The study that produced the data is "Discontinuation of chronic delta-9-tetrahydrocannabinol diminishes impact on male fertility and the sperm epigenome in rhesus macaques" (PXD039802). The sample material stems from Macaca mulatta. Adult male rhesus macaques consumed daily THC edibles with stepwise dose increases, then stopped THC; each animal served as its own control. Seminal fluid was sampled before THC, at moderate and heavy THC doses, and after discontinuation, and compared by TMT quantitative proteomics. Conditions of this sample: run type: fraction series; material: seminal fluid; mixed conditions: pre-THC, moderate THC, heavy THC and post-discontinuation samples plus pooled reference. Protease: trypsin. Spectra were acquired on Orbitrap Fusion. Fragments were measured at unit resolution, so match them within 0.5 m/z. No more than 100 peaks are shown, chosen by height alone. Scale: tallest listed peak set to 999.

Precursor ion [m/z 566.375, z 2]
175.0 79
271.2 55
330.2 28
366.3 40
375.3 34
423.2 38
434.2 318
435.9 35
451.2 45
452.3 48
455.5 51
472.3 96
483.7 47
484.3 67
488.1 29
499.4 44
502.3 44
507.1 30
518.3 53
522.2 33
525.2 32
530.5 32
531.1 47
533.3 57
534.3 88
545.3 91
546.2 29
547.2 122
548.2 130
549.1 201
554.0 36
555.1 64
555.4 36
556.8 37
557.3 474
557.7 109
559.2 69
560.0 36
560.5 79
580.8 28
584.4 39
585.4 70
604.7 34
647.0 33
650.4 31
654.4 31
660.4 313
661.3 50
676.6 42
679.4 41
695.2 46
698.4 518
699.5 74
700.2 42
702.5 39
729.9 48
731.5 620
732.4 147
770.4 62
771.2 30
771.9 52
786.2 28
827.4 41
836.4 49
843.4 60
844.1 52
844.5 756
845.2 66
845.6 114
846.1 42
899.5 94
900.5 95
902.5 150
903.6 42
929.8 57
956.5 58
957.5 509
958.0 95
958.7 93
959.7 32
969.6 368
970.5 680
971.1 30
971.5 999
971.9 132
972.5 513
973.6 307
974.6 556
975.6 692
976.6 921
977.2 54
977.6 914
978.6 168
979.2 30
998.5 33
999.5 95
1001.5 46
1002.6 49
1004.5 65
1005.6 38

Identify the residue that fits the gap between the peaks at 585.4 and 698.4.
The gap equals 113.0 and corresponds to leucine or isoleucine (L/I), which has a residue mass of 113.1.

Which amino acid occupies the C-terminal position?
Arginine, i.e. R.

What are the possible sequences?
1. (tmtpro)-ELLALIR (98%)

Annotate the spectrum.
[(175.0, "y(1)"), (472.3, "y(4)"), (585.4, "y(5)"), (698.4, "y(6)"), (434.2, "b(1)"), (547.2, "b(2)"), (660.4, "b(3)"), (731.5, "b(4)"), (844.5, "b(5)"), (957.5, "b(6)"), (557.3, "p-H2O²⁺"), (661.3, "b(3)+i"), (699.5, "y(6)+i"), (732.4, "b(4)+i")]

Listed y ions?
y1, y4, y5 and y6.

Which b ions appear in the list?
b1, b2, b3, b4, b5 and b6.